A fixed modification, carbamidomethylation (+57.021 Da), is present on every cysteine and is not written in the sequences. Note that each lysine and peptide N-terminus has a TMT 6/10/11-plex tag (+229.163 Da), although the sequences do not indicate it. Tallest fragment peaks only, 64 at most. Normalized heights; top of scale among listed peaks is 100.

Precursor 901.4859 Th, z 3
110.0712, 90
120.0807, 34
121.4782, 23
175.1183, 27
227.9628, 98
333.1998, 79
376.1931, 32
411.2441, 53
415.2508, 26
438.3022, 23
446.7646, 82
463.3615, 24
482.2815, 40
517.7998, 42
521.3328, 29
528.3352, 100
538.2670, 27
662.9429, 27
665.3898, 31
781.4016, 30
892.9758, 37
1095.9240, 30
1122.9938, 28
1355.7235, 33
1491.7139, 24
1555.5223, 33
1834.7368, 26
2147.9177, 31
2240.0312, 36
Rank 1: NAIHVGAAAPDTPTELINQLASGGR (probable)
PTMs: only the fixed ones
Precursor error: +0.3 ppm
Bonds covered: 10 of 24
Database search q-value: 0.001
Residues the ladder does not order: N1-A2, V5-G6, P10-T12, P13-A21, S22-G24
Labelled peaks:
- 110.07: immonium H
- 175.12: y1
- 333.20: b4++
- 376.19: y4
- 411.24: b6++
- 415.25: b2
- 446.76: b7++
- 482.28: b8++
- 517.80: b9++
- 528.34: b3
- 665.39: b4
- 1355.72: y13

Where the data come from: The sample was taken from Drosophila melanogaster. Sample details: material: embryos; time: 18-24 h after egg laying; extract: anti-HA immunoprecipitation; mixed conditions: BRWD3-HA IP and Oregon-R control IP, 3 replicates each. Protease for the digest: trypsin. Fragmentation was carried out by HCD, with Orbitrap Fusion as the instrument.